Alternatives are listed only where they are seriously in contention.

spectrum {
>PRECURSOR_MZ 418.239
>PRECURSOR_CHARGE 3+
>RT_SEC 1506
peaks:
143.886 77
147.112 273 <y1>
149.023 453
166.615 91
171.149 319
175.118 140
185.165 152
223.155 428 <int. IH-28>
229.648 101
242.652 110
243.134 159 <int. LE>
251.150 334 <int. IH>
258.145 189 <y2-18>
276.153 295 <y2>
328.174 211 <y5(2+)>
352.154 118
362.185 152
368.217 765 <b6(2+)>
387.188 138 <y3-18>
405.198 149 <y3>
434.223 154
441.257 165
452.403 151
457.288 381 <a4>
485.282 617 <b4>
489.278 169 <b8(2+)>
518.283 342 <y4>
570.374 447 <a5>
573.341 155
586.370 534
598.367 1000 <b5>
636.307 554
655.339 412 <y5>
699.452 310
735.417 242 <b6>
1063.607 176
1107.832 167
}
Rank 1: RLNTIHLEEK
How sure: secure
Calculated monoisotopic mass: 1251.6935 Da
Explained intensity: 62%
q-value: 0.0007
Measured neutral mass: 1251.695 Da
Residues the ladder does not order: R1-T4

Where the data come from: Derived from Arabidopsis thaliana. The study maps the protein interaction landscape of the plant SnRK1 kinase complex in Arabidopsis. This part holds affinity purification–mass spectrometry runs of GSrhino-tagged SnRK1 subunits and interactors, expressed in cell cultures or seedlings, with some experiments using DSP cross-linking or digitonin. Cleavage enzyme: trypsin.